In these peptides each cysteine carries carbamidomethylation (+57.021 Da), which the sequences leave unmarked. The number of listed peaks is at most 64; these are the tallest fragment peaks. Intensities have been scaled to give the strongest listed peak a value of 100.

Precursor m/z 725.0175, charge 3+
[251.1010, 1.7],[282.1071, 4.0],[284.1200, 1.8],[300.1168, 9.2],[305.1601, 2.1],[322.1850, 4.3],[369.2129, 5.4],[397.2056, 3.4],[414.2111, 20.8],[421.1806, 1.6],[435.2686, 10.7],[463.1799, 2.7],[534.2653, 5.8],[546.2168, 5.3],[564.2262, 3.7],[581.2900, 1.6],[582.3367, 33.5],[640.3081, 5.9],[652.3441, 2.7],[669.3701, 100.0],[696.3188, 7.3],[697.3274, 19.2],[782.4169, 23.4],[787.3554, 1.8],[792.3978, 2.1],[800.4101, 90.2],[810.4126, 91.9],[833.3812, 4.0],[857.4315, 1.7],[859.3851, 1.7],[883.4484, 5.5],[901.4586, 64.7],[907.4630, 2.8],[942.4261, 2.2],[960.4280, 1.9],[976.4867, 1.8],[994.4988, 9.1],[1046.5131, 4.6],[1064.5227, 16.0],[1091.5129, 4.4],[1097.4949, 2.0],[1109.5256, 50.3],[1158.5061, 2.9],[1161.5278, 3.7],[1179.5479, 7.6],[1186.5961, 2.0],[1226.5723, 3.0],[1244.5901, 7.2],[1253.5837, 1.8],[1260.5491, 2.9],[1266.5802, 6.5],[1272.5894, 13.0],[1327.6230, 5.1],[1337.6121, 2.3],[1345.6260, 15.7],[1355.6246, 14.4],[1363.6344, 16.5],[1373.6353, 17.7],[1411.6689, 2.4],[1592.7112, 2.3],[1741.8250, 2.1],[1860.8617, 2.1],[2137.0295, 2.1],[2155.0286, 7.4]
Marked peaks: y2 (322.1850); y3 (435.2686); y4 (582.3367); y5 (669.3701); y6 (800.4101); y7 (901.4586); y8 (1064.5227); y9 (1179.5479); y10 (1266.5802); y11 (1363.6344); b3 (414.2111); b5 (640.3081); b6 (697.3274); b7 (810.4126); b8 (907.4630); b9 (994.4988); b10 (1109.5256); b11 (1272.5894); b12 (1373.6353); y2-NH3 (305.1601); y5-NH3 (652.3441); y7-H2O (883.4484); y8-H2O (1046.5131); y9-H2O (1161.5278); y11-H2O (1345.6260); y15-H2O (1741.8250); b7-H2O (792.3978); b9-H2O (976.4867); b10-H2O (1091.5129); b12-H2O (1355.6246); b14-H2O++ (787.3554); a7 (782.4169); a11 (1244.5901); int. PSD-H2O (282.1071); int. PSD (300.1168); int. PEGL (397.2056); int. HPEG (421.1806); int. PSDY (463.1799); int. PSDYT (564.2262); int. PEGLPS (581.2900)
Rank 1: YLHPEGLPSDYTMSFLFR
Assignment confidence: 99%
Other candidates: none found
PTMs: none; Chemical formula: C102H145N23O28S; Bond coverage: 13 of 17; From protein: Collagen alpha-1(XIV) chain (Col14a1, Q80X19); Order taken from the database: Y1-H3, P4-E5, F17-R18

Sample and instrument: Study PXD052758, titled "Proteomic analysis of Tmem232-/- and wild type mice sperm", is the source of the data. organism=Mus musculus. Conditions of this sample: material: sperm from caudal epididymis; time: 8 weeks old; multiplexed genotypes: Tmem232 knockout and wild type. Proteins were cut into peptides with trypsin. The instrument in this experiment was timsTOF Pro. The peak lists were processed by MaxQuant, which moves fragments of known charge to their 1+ m/z.